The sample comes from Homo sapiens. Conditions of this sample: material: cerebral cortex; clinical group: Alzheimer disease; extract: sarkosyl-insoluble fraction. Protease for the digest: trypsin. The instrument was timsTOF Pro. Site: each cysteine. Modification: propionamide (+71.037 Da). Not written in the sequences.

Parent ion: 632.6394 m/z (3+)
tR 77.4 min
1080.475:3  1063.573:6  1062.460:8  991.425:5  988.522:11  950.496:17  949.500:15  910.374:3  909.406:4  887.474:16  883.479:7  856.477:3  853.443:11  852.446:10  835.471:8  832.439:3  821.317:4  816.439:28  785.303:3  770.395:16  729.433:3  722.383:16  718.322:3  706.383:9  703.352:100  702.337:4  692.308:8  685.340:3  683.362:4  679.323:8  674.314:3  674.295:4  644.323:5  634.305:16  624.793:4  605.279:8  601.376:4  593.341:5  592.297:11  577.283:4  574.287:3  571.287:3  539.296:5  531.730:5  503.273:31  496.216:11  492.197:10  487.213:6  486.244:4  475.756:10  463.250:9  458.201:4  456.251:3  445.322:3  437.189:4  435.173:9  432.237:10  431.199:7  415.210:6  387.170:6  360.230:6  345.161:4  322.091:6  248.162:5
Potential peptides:
1) AVCM(ox)LSN(deam)TTAIAEAWAR 95%
Molecular formula: C80H130N22O27S2; Theoretical neutral mass: 1894.8917 Da; Precursor mass error: +2.5 ppm; Share of listed intensity explained: 49%; Bonds covered: 10 of 16; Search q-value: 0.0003; Precursor neutral mass: 1894.896 Da
Assignments:
1080.475:3(b10)  1063.573:6(?)  1062.460:8(b10-H2O)  991.425:5(b9-H2O)  988.522:11(y9)  950.496:17(?)  949.500:15(?)  910.374:3(?)  909.406:4(?)  887.474:16(y8)  883.479:7(?)  856.477:3(?)  853.443:11(?)  852.446:10(?)  835.471:8(?)  832.439:3(?)  821.317:4(?)  816.439:28(y7)  785.303:3(?)  770.395:16(?)  729.433:3(?)  722.383:16(?)  718.322:3(?)  706.383:9(?)  703.352:100(y6)  702.337:4(?)  692.308:8(b6)  685.340:3(y6-H2O)  683.362:4(?)  679.323:8(?)  674.314:3(?)  674.295:4(b6-H2O)  644.323:5(?)  634.305:16(?)  624.793:4(?)  605.279:8(b5)  601.376:4(?)  593.341:5(?)  592.297:11(?)  577.283:4(a5)  574.287:3(?)  571.287:3(?)  539.296:5(?)  531.730:5(?)  503.273:31(y4)  496.216:11(?)  492.197:10(b4)  487.213:6(?)  486.244:4(y4-NH3)  475.756:10(?)  463.250:9(?)  458.201:4(internal AEAW)  456.251:3(?)  445.322:3(?)  437.189:4(?)  435.173:9(internal CM(ox)L)  432.237:10(y3)  431.199:7(?)  415.210:6(y3-NH3)  387.170:6(?)  360.230:6(?)  345.161:4(b3)  322.091:6(internal CM(ox))  248.162:5(?)